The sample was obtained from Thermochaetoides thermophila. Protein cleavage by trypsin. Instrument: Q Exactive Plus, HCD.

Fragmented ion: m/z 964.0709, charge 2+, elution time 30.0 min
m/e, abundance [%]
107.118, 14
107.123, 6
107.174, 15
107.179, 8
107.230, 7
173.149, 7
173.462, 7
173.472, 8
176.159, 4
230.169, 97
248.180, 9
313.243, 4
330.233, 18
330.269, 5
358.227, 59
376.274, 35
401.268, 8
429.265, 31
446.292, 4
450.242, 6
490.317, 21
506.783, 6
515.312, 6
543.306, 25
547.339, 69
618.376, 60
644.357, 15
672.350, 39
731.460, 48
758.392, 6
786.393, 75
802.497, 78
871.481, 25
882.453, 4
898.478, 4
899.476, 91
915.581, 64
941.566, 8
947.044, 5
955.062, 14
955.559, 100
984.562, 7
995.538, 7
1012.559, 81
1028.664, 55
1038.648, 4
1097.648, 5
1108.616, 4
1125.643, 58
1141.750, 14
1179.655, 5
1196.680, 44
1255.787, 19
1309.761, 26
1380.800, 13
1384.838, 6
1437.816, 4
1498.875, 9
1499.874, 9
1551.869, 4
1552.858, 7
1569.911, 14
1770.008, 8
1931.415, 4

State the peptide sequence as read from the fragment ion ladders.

Neutral precursor mass: 1926.127 Da, from m/z 964.0709 at charge 2+.

Beginning at water plus a proton (19.018), read the y ions from the C-terminus:
y1 376.274: +357.256 = K(+229.16)
y2 490.317: +114.043 = N
y3 547.339: +57.022 = G
y4 618.376: +71.037 = A
y5 731.460: +113.084 = L/I
y6 802.497: +71.037 = A
y7 915.581: +113.084 = L/I
y8 1028.664: +113.083 = L/I
y9 1141.750: +113.086 = L/I
y10 1255.787: +114.037 = N
y11 1384.838: +129.051 = E
y12 1498.875: +114.037 = N
y13 1569.911: +71.036 = A
Step from the final y ion to the whole peptide (MH+): 357.22 = Q with the terminal +229.16

b series from the N-terminal end, starting value H+ (1.007):
b1 358.227: +357.220 = Q with the terminal +229.16
b2 429.265: +71.038 = A
b3 543.306: +114.041 = N
b4 672.350: +129.044 = E
b5 786.393: +114.043 = N
b6 899.476: +113.083 = L/I
b7 1012.559: +113.083 = L/I
b8 1125.643: +113.084 = L/I
b9 1196.680: +71.037 = A
b10 1309.761: +113.081 = L/I
b11 1380.800: +71.039 = A
b12 1437.816: +57.016 = G
b13 1551.869: +114.053 = N
Taking water and the last b ion from MH+ leaves 357.25 = K(+229.16)

The peptide comes out as (+229.16)-QANENIIIALAGNK(+229.16), calculated mass 1926.130 Da. The masses do not tell L from I, so that choice is not read from the ladders.

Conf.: confident, 99%
Peak identities:
intact tag: 230.169
a1: 330.233
b1: 358.227
y1: 376.274
a2: 401.268
b2: 429.265
y2: 490.317
a3: 515.312
b3: 543.306
y3: 547.339
y4: 618.376
a4: 644.357
b4: 672.350
y5: 731.460
a5: 758.392
b5: 786.393
y6: 802.497
a6: 871.481
b6-NH3: 882.453
b6: 899.476
y7: 915.581
parent-H2O^2+: 955.062
parent-NH3^2+: 955.559
a7: 984.562
b7-NH3: 995.538
b7: 1012.559
y8: 1028.664
a8: 1097.648
b8-NH3: 1108.616
b8: 1125.643
y9: 1141.750
b9-NH3: 1179.655
b9: 1196.680
y10: 1255.787
b10: 1309.761
b11: 1380.800
y11: 1384.838
b12: 1437.816
y12: 1498.875
y12 isotope: 1499.874
b13: 1551.869
y13: 1569.911